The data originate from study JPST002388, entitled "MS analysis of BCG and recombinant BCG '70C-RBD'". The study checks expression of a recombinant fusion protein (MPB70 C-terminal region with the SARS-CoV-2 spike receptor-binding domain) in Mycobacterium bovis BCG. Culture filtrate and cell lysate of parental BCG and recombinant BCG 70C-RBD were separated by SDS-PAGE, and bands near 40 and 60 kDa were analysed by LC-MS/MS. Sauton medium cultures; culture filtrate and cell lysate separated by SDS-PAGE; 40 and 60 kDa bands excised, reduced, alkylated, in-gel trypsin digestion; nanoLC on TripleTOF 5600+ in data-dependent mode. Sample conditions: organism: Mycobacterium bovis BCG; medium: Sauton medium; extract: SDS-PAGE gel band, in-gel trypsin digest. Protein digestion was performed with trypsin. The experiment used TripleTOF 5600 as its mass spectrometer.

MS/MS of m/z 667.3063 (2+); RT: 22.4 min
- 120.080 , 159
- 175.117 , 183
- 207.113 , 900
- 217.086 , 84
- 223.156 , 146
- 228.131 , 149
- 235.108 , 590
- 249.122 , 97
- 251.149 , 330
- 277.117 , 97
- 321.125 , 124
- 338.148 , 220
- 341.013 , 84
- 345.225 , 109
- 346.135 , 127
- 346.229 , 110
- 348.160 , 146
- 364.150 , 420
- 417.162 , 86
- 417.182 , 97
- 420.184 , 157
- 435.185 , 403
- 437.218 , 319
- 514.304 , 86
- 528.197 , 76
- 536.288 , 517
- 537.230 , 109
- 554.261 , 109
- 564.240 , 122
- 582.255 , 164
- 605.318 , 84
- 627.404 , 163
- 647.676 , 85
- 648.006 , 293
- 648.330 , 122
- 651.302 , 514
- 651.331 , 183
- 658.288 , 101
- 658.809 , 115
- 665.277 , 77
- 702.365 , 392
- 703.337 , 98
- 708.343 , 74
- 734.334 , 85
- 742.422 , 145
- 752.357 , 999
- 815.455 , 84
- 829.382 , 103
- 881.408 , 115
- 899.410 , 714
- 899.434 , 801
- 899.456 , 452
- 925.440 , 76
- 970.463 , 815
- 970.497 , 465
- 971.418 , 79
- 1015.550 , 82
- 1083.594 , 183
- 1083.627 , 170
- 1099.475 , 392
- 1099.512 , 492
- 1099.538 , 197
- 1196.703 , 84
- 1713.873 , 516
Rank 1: SFEAFTDVVM(diox)R - good, 85%; or something unlisted - speculative, 15%
PTMs: dioxidation on M10 | Precursor error: -3.0 ppm | Matched intensity: 54% | Observed mass: 1332.598 Da | Residues the ladder does not order: S1-F2
What each peak is:
| m/z | ion |
|---|---|
| 120.08 | Imm-F |
| 175.12 | y1 |
| 207.11 | a2 |
| 235.11 | b2 |
| 249.12 | int FT |
| 277.12 | int FE |
| 321.13 | y2-NH3 |
| 338.15 | y2 |
| 346.14 | b3-H2O |
| 364.15 | b3 |
| 417.18 | b4-H2O |
| 420.18 | y3-NH3 |
| 435.19 | b4 |
| 437.22 | y3 |
| 536.29 | y4 |
| 554.26 | a5 |
| 564.24 | b5-H2O |
| 582.26 | b5 |
| 651.30 | y5 |
| 752.36 | y6 |
| 881.41 | y7-H2O |
| 899.43 | y7 |
| 970.46 | y8 |
| 1099.51 | y9 |